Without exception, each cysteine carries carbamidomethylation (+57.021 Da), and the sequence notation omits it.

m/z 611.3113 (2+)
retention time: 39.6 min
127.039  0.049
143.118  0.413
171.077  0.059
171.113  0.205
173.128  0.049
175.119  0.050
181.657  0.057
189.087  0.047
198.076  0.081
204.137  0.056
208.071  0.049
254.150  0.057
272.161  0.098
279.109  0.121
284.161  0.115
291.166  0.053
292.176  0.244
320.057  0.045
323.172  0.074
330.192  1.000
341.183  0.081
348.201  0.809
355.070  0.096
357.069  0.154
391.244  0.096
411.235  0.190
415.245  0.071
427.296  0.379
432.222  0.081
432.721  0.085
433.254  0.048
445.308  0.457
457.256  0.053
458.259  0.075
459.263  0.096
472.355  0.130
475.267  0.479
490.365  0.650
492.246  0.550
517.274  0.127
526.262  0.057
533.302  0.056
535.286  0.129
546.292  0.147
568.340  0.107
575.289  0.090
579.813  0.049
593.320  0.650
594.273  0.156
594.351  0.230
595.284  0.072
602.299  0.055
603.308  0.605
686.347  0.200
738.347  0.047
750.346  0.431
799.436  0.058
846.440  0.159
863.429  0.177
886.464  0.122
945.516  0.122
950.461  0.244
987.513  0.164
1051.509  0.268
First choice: AVTSLM(ox)GPTGSGK
Match confidence: 0.99
Modified residues: oxidation on M6; Chemical formula: C50H88N14O19S; Mass error: +0.8 ppm; Share of listed intensity explained: 30%; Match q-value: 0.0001; Protein match: Phosphate import ATP-binding protein PstB 2 (pstB2, P9WQK9); Location: 48-60; Organism: Mycobacterium tuberculosis; Neutral mass: 1220.608 Da
Matched peaks: y7 at 603.31 | y8 at 750.35 | a2 at 143.12 | y11 at 1051.51 | y10 at 950.46 | b2 at 171.11 | y8-CH4SO at 686.35 | y9 at 863.43 | y11-CH4SO at 987.51 | y6 at 546.29 | y10-CH4SO at 886.46 | b3 at 272.16 | y9²⁺ iso1 at 432.72 | b4-H2O at 341.18 | y9²⁺ at 432.22 | y9-CH4SO at 799.44 | y11²⁺ at 526.26 | b3-H2O at 254.15 | y2 at 204.14 | p-H2O²⁺ at 602.30 | y3 at 291.17

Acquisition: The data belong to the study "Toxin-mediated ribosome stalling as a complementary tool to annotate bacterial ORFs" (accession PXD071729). The sample derives from Mycobacterium tuberculosis H37Rv. Cleaved with trypsin. Acquisition instrument: Orbitrap Eclipse.